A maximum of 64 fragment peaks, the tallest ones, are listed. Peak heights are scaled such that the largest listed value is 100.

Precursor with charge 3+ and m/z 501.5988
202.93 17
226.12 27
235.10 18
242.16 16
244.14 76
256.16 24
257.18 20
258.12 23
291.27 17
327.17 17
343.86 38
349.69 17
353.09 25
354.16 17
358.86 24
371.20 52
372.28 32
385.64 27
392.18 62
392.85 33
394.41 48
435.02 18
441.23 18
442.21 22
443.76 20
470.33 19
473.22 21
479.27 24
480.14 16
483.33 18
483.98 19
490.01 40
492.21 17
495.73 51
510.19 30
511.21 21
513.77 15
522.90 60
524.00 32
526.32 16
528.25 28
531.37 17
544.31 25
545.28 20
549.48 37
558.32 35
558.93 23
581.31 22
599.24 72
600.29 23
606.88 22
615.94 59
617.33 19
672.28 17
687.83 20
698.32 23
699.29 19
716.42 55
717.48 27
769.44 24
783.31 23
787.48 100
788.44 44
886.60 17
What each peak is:
m/z 244.14: y2
m/z 372.28: y3
m/z 716.42: y6
m/z 787.48: y7
m/z 886.60: y8
m/z 443.76: y8^2
m/z 479.27: y9^2
m/z 522.90: y10^2
m/z 558.32: y11^2
m/z 615.94: y12^2
m/z 687.83: y14^2
m/z 617.33: b7
m/z 226.12: y2-18
m/z 483.33: y4-17
m/z 256.16: b3-17
m/z 441.23: b5-18
m/z 442.21: b5-17
m/z 528.25: b6-18
m/z 358.86: b8^2 or y6^2
m/z 394.41: y7^2 or b9^2
m/z 495.73: p-18^3
m/z 717.48: y6 M+1
m/z 788.44: y7 M+1
Assignment: QGSDASAVATDKKPK (confident)
Modified residues: none
Formula: C62H107N19O24

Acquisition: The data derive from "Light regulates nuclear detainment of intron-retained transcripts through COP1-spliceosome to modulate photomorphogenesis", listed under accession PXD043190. The sample originates from Arabidopsis thaliana. The protease used was trypsin. The spectra come from Orbitrap Fusion, and fragmentation was by HCD. Expect fragment mass errors of up to 0.5 m/z.